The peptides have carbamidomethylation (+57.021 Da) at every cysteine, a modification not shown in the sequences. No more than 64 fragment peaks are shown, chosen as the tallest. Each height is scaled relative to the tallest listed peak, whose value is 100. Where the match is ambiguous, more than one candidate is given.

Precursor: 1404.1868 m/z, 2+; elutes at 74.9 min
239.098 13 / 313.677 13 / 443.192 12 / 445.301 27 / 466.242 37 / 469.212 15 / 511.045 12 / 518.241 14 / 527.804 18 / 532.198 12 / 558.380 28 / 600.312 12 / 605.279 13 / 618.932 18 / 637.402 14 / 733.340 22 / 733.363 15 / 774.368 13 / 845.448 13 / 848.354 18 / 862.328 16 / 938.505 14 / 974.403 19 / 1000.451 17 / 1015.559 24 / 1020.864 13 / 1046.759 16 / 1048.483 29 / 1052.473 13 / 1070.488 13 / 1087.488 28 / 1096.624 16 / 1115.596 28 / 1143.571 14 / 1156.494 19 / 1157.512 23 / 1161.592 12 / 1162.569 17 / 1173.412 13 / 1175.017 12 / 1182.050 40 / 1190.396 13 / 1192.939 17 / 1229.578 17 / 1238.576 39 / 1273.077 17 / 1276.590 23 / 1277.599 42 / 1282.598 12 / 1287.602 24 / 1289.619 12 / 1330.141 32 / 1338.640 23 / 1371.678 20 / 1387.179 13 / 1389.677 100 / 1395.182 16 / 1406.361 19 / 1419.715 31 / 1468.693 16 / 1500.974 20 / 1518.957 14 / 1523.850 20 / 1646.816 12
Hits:
1. LSDSTTGADSLLDISSEADQQDLLSLL [probable, 90%]
Bonds covered: 10 of 26
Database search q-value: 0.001
Source protein: Ankycorbin (RAI14, Q9P0K7)
Residues: 326-352
Observed mass: 2806.359 Da
Specificity: one end was not made by the enzyme
Explained peaks:
* 445.301 = y4
* 558.380 = y5 +L
* 1115.596 = y10
* 1646.816 = y15
* 605.279 = b6
* 733.340 = b8 +GA
* 848.354 = b9 +D
* 1048.483 = b11 +SL
* 1276.590 = b13 +LD
* 1389.677 = b14 +I
* 1143.571 = b12-H2O
* 1371.678 = b14-H2O
* 1395.182 = prec-H2O++
* 443.192 = int(ADQQ)

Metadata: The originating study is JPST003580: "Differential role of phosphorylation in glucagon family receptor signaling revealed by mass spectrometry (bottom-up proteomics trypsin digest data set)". This one is from Homo sapiens. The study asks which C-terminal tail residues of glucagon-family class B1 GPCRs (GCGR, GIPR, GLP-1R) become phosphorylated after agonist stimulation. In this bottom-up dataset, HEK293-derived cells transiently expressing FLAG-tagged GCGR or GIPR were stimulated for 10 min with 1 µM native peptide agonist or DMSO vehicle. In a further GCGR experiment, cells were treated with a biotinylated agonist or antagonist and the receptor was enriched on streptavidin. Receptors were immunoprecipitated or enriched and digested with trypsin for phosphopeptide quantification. The digesting enzyme was trypsin.